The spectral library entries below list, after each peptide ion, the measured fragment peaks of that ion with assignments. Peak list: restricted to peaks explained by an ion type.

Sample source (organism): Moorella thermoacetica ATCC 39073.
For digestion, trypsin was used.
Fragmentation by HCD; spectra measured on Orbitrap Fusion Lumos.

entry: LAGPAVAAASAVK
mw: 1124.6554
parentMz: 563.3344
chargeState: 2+
peak_mz,Int.,Ion
129.1026,19,y1-H2O
130.0865,10,y1-NH3
147.1131,25,y1
157.1336,100,a2
185.1285,39,b2
226.1185,11,int AGP
242.1498,12,b3
258.1454,5,int SAV
297.1570,6,int AGPA
442.7626,10,y10²⁺
546.3158,16,y6
617.3629,32,y7
716.4332,15,y8
787.4651,13,y9
884.5208,6,y10
941.5313,10,y11
1012.5814,5,y12
$$$$
Posterior probability: 0.99

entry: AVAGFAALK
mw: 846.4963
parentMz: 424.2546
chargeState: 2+
peak_mz,Int.,Ion
120.0812,15,immonium F
129.1026,31,y1-H2O
130.0868,10,y1-NH3
143.1181,100,a2
147.1134,16,y1
171.1131,33,b2
260.1972,19,y2
276.1346,12,int AGF
331.2348,10,y3
347.1718,19,int AGFA
402.2722,10,y4
549.3397,6,y5
606.3610,23,y6
677.3994,84,y7
$$$$
Posterior probability: 0.99